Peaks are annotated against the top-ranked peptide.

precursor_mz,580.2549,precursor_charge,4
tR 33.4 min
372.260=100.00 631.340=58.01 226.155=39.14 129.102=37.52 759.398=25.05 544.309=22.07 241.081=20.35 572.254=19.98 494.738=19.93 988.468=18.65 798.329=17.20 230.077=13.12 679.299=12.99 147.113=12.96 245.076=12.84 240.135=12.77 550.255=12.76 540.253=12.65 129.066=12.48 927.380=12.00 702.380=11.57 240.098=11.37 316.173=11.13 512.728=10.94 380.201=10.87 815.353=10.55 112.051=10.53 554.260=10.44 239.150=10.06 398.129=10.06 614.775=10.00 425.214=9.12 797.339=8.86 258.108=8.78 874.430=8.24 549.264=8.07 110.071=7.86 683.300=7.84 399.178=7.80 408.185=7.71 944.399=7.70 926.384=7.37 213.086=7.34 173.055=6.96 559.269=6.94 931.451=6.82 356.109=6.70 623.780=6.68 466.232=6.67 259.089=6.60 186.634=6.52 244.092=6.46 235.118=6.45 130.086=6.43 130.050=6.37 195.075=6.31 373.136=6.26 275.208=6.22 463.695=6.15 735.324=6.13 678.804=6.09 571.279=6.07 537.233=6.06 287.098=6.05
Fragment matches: y1+ (147.113), y2+ (275.208), y3+ (372.260), y3++ (186.634), y5+ (544.309), y6+ (631.340), y6++ (316.173), y7+ (702.380), y8+ (759.398), y8++ (380.201), y9+ (874.430), y10+ (931.451), y10++ (466.232), y11+ (988.468), y11++ (494.738), y13++ (623.780), b5+ (571.279), b7+ (815.353), b7++ (408.185), b8+ (944.399), y1-H2O+ (129.102), y1-NH3+ (130.086), y12-H2O++ (550.255), y13-H2O++ (614.775), y14-H2O++ (678.804), y14-NH3++ (679.299), b2-H2O+ (239.150), b2-NH3+ (240.135), b4-NH3+ (425.214), b5-NH3+ (554.260), b6-NH3+ (683.300), b7-H2O+ (797.339), b7-NH3+ (798.329), b7-H2O++ (399.178), b8-H2O+ (926.384), b8-H2O++ (463.695), GA internal (129.066), GD internal (173.055), DP internal (213.086), PK internal (226.155), GGD internal (230.077), EQ-H2O internal (240.098), NE internal (244.092), ED internal (245.076), EQ internal (258.108), GGDG internal (287.098), NEE internal (373.136)
Peptide call: QKANEEDEQEEGGDGASGDPKK
Match confidence: 0.99
Chemical formula: C91H144N28O43
Monoisotopic mass: 2316.9942 Da
Precursor error: -1.6 ppm
Share of listed intensity explained: 81%
Backbone bonds with an ion: 14 of 21
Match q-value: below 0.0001
Source protein: 28 kDa heat- and acid-stable phosphoprotein (Pdap1, Q3UHX2)
Residues: 32-53
Taxon: Mus musculus
Neutral mass: 2316.990 Da
Order taken from the database: Q1-E5, E6-D7, G18-D19

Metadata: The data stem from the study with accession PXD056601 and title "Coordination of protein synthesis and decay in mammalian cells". Sample origin: Mus musculus. Proteolytic enzyme: trypsin. The instrument in this experiment was Orbitrap Exploris 480; ions were fragmented by HCD.